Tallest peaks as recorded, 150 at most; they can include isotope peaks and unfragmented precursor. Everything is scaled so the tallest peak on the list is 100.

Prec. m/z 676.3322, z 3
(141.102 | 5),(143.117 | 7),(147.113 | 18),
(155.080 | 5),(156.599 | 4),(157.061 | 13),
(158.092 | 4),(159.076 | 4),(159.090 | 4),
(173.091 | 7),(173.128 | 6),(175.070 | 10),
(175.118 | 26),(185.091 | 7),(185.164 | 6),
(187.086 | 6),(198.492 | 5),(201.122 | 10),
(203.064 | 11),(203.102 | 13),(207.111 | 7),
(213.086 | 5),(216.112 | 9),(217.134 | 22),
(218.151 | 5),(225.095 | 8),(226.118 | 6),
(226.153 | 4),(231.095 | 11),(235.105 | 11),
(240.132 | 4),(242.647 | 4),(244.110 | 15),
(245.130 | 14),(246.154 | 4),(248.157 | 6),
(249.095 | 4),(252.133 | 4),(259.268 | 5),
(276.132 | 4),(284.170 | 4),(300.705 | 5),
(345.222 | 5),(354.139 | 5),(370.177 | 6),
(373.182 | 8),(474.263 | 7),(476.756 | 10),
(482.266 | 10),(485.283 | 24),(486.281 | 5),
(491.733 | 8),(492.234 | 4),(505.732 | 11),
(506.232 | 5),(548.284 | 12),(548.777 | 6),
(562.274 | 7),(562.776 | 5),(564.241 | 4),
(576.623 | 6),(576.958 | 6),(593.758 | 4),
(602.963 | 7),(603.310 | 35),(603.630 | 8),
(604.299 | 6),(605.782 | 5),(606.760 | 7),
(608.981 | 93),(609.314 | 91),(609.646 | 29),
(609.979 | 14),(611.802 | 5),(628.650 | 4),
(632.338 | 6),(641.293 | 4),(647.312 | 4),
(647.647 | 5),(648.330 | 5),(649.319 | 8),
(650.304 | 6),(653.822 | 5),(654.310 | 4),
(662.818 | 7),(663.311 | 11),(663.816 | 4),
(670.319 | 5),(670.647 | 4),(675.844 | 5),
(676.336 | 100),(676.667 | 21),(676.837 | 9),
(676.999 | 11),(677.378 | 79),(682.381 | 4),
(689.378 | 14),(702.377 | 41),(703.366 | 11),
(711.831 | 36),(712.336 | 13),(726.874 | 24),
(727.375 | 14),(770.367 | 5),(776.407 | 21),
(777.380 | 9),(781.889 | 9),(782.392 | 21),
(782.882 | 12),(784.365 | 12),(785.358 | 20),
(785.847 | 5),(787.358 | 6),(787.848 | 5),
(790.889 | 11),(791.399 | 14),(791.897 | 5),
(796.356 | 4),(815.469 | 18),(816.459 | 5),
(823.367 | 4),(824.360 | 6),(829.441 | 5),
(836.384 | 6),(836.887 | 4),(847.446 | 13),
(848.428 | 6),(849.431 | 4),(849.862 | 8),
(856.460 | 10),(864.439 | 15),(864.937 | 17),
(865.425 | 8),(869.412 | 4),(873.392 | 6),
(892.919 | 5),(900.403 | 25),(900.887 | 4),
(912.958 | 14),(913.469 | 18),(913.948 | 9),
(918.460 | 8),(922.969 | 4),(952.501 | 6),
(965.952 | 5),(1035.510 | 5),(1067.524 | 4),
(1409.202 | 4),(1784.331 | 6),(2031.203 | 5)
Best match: SDPFQKEQDHLVEEVAR (confident, 99%)
Formula: C87H135N25O31
Theoretical neutral mass: 2025.9756 Da
Precursor mass error: -0.4 ppm
Explained intensity: 36%
Backbone bonds with an ion: 14 of 16
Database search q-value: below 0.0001
Protein match: HAUS augmin-like complex subunit 6 (HAUS6, Q7Z4H7)
Taxon: Homo sapiens
Neutral mass: 2025.975 Da
Residues whose order the peaks leave open: S1-D2, E7-Q8
What each peak is:
ion	m/z
y1-NH3	158.092
a2	175.070
y1	175.118
b2	203.064
y2	246.154
y3	345.222
y4	474.263
y8²⁺	476.756
y14³⁺	576.623
y14³⁺ isotope	576.958
y5	603.310
b10²⁺	606.760
y15³⁺	608.981
y15³⁺ isotope	609.314
y15³⁺ 2nd isotope	609.646
y15³⁺ 3rd isotope	609.979
y11-H2O²⁺	653.822
b11-H2O²⁺	654.310
y11²⁺	662.818
b11²⁺	663.311
b11²⁺ isotope	663.816
precursor-H2O³⁺	670.319
y6	702.377
y12²⁺	726.874
y12²⁺ isotope	727.375
b13²⁺	777.380
y13-H2O²⁺	781.889
y13-NH3²⁺	782.392
y13²⁺	790.889
y7	815.469
y14²⁺	864.439
y14²⁺ isotope	864.937
y15²⁺	912.958
y8	952.501
y9	1067.524

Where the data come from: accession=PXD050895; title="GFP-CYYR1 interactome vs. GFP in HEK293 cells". The sample analysed here came from Homo sapiens. Sample conditions: strain: HEK293; material: cell lysate; extract: GFP-Trap affinity pull-down. Digestion was done with trypsin. Spectra were recorded on Q Exactive HF-X using HCD fragmentation.